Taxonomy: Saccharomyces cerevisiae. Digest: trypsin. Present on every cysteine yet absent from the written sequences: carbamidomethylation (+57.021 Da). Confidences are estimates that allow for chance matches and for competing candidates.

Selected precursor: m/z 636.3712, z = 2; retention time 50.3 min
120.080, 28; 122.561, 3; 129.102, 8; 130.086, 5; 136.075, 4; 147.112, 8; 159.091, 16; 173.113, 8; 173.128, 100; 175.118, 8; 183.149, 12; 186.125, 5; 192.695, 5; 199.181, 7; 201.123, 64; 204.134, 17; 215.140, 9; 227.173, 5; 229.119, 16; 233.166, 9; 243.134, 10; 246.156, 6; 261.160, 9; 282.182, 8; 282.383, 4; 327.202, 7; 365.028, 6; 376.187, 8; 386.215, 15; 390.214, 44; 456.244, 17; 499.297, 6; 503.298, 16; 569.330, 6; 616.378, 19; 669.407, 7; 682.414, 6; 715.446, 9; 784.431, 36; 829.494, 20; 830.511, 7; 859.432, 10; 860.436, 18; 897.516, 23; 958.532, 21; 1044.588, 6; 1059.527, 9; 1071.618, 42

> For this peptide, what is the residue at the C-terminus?
Lysine [K].

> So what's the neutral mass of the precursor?
1270.728 Da, which is the difference m/z − 1.00728 multiplied by 2.

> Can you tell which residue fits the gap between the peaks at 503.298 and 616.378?
The separation is 113.080, consistent with leucine or isoleucine (L/I) at residue mass 113.084.

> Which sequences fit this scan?
  TVLENVLIWGK (secure)

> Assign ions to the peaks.
173.128 a2, 201.123 b2, 390.214 y3, 1071.618 y9, 958.532 y8, 829.494 y7, 616.378 y5, 204.134 y2, 456.244 int VLEN, 159.091 imm(W), 503.298 y4, 243.134 int LE, 715.446 y6, 215.140 int LE-CO, 147.112 y1, 129.102 y1-H2O, 327.202 int NVL, 199.181 int LI-CO, 186.125 y2-H2O, 227.173 int LI, 130.086 y1-NH3

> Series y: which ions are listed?
y1, y2, y3, y4, y5, y6, y7, y8 and y9.